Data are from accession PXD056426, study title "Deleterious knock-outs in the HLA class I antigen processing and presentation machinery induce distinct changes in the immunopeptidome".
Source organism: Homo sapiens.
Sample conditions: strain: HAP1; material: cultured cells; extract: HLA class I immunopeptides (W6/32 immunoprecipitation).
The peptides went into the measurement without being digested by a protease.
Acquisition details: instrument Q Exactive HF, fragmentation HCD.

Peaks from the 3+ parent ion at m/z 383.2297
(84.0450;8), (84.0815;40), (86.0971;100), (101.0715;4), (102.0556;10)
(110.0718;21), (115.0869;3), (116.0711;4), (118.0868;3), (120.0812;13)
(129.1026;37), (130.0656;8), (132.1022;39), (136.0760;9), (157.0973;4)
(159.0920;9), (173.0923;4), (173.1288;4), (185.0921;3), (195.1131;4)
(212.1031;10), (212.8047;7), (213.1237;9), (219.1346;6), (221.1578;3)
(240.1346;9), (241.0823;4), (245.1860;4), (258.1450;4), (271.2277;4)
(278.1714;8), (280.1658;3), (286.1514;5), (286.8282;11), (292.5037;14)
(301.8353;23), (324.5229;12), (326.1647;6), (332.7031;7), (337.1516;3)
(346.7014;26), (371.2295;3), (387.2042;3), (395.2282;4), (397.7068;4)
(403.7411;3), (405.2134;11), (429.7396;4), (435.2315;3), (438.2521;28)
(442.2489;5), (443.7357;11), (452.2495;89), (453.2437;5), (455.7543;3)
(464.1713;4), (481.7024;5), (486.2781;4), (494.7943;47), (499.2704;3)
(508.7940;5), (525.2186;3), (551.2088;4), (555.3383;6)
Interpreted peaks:
| m/z | ion |
|---|---|
| 84.0450 | imm(E-18) |
| 86.0971 | imm(L/I) |
| 102.0556 | imm(E) |
| 110.0718 | imm(H) |
| 132.1022 | y1 |
| 212.1031 | int PN |
| 245.1860 | y2 |
| 278.1714 | b4^2 |
| 286.1514 | b2 |
| 346.7014 | b5^2 |
| 395.2282 | b6^2 |
| 443.7357 | b7-17^2 |
| 452.2495 | b7^2 |
| 508.7940 | b8^2 |
| 555.3383 | b4 |
Ranked matches:
1. REIRHPNII | near certain
Modified residues: none | Molecular formula: C50H86N18O13 | Calculated mass: 1146.6622 Da | Mass error: +4.4 ppm | Cleavages seen: 6 of 8 | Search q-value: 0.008